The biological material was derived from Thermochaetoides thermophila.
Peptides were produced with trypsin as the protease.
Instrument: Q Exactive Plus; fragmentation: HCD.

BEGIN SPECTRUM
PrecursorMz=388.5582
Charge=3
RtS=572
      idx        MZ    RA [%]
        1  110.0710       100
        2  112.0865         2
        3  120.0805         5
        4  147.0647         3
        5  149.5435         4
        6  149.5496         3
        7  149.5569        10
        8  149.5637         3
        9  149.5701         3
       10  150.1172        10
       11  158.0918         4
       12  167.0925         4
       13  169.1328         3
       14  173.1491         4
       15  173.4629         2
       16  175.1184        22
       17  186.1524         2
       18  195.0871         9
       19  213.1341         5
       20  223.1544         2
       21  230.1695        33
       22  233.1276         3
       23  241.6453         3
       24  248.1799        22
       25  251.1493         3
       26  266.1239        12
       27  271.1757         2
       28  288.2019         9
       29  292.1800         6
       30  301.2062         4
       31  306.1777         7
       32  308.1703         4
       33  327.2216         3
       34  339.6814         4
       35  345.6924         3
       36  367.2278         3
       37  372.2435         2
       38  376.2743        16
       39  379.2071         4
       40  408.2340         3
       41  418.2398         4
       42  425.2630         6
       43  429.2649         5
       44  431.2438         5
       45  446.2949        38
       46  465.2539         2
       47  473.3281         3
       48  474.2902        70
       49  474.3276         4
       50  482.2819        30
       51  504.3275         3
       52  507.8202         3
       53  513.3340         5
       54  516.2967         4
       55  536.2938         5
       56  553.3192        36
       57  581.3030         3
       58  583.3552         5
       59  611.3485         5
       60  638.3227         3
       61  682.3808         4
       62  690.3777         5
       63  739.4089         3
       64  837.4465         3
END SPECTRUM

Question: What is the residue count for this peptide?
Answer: Number of residues: 8.

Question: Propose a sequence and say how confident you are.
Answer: (tmt)-PFHAGHLR
Estimated confidence: 99%
Other candidates: none in contention

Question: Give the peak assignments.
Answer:
  175.12 y1
  288.20 y2
  425.26 y3
  213.13 y3++
  482.28 y4
  241.65 y4++
  553.32 y5
  690.38 y6
  345.69 y6++
  837.45 y7
  327.22 b1
  474.29 b2
  611.35 b3
  306.18 b3++
  682.38 b4
  739.41 b5
  158.09 y1-NH3
  271.18 y2-NH3
  408.23 y3-NH3
  465.25 y4-NH3
  536.29 y5-NH3
  446.29 a2
  583.36 a3
  167.09 internal GH-CO
  195.09 internal GH
  223.15 internal HL-CO
  251.15 internal HL
  266.12 internal HAG
  308.17 internal GHL
  379.21 internal AGHL
  110.07 immonium H
  112.09 immonium R-NH3
  120.08 immonium F
  230.17 tag ion

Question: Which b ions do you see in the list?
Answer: b1, b2, b3, b4 and b5.